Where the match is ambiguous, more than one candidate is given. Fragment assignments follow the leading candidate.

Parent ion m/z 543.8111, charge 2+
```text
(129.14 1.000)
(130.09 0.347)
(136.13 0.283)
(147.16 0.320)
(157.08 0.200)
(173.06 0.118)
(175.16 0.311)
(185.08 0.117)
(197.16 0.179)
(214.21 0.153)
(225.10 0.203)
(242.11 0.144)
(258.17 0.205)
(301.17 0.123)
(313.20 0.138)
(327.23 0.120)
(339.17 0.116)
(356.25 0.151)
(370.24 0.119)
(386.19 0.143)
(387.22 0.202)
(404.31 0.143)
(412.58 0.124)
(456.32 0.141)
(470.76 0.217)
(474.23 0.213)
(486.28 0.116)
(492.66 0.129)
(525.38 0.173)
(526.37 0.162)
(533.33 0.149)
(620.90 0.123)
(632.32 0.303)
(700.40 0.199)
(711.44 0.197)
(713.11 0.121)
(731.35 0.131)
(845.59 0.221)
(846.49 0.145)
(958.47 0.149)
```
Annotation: {"y1-H2O": 129.14, "y1": 147.16, "y2-NH3 or y4-H2O^2": 258.17, "b3-NH3": 339.17, "b3": 356.25, "y3-H2O": 386.19, "y3-NH3": 387.22, "y3": 404.31, "y4": 533.33, "y5": 632.32, "y6": 731.35}
Best candidate: (ac)-QGKVVEEKK [0.90]; alternatively QGK(ac)VVEEKK [0.10]
Same sequence; the site is what is uncertain.
Molecular formula: C47H83N13O16
Error: -0.4 ppm
Share of listed intensity explained: 36%
Residues whose order the peaks leave open: Q1-K3, E7-K8

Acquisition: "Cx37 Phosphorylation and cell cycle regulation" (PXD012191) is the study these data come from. Taxon: Mus musculus. The sample: strain: iRin37-WT (rat insulinoma cell line); material: cells, immunoprecipitated Cx37 gel band; genotype: doxycycline-inducible wild type Cx37; time: 24 h doxycycline induction; extract: Cx37 immunoprecipitation, in-gel trypsin digest. MS used: Orbitrap Fusion Lumos. Low-resolution MS/MS; allow 0.5 m/z on fragment masses.